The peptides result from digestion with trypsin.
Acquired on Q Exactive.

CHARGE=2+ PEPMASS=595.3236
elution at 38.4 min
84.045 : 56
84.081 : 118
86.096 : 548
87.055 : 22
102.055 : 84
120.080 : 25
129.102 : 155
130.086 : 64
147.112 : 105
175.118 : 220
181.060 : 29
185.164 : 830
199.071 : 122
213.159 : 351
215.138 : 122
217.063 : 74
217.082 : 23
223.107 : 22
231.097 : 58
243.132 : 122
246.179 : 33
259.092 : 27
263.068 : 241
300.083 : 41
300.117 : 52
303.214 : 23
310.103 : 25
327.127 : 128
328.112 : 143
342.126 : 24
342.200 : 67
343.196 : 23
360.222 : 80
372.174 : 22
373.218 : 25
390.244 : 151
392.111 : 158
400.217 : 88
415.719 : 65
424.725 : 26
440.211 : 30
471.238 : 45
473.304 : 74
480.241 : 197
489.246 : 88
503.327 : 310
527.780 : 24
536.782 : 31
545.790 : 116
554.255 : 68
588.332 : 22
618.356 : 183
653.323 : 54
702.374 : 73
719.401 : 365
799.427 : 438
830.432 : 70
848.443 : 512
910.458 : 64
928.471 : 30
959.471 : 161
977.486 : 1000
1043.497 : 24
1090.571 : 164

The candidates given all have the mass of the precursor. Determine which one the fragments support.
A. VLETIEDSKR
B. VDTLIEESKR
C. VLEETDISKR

VLEETDISKR, choice C.

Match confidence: near certain
Fragment annotation:
imm E-H2O: 84.045
imm K-NH3: 84.081
imm L/I: 86.096
imm E: 102.055
y1: 175.118
a2: 185.164
int(TD-H2O): 199.071
b2: 213.159
int(LE-CO): 215.138
int(TD): 217.082
int(ET): 231.097
int(LE): 243.132
int(EE): 259.092
y2: 303.214
b3: 342.200
int(LEE): 372.174
y3-NH3: 373.218
y3: 390.244
y7-H2O++: 415.719
y7++: 424.725
b4: 471.238
y8-H2O++: 480.241
y8++: 489.246
y4: 503.327
y9-H2O++: 536.782
y9++: 545.790
y5: 618.356
y6-NH3: 702.374
y6: 719.401
y7-H2O: 830.432
y7: 848.443
y8-H2O: 959.471
y8: 977.486
y9: 1090.571
Apparently also in the isolation window: M[Oxidation]DEPNDINVK, charge 2, m/z 595.77; its peaks: y1 147.112, y2 246.179, b2 263.068, y3 360.222, b3 392.111, y4 473.304, y5 588.332, y7 799.427, y8 928.471, y9 1043.497